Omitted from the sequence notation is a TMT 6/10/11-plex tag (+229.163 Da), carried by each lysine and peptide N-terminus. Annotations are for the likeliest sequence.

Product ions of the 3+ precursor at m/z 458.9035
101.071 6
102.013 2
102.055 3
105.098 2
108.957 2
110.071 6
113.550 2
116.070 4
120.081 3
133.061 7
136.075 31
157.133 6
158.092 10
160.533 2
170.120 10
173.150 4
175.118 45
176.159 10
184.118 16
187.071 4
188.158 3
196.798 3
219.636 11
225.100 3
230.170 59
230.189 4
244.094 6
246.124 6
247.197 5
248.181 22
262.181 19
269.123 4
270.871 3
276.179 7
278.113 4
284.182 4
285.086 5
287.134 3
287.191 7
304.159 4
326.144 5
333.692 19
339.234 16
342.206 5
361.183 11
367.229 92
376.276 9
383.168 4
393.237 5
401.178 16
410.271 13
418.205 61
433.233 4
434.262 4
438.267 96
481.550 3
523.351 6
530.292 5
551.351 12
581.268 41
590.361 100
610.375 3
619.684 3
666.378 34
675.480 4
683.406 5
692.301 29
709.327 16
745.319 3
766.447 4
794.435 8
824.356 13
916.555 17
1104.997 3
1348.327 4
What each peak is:
ion	m/z
y1	175.118
y2	304.159
y3	361.183
y4	418.205
y5	581.268
y6	709.327
y7	824.356
b1	367.229
b1²⁺	184.118
b2	438.267
b2²⁺	219.636
b3	551.351
b3²⁺	276.179
b4	666.378
b4²⁺	333.692
b5	794.435
y1-NH3	158.092
y2-NH3	287.134
y4-NH3	401.178
y6-NH3	692.301
a1	339.234
a2	410.271
a3	523.351
int. GE	187.071
int. DQ	244.094
int. YGG	278.113
imm(Q)	101.071
imm(E)	102.055
imm(H)	110.071
imm(Y)	136.075
intact tag	230.170
Hits:
1) HALDQYGGER 0.99
Molecular formula: C56[13C]4H92N17[15N]O19
Monoisotopic mass: 1373.6891 Da
Precursor error: -0.3 ppm
Share of listed intensity explained: 68%
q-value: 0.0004
Precursor neutral mass: 1373.689 Da

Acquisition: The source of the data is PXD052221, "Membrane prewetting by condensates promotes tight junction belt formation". Sample: Canis lupus familiaris. Time-resolved APEX2 proximity proteomics of ZO-1 in MDCK-II cells after a calcium switch, to follow how tight junction composition changes during belt assembly. Samples are compared with the calcium-depleted state (time zero) using TMT10plex labelling. Sample conditions: strain: MDCK-II. Digested with trypsin. Spectra were acquired on Orbitrap Fusion Lumos.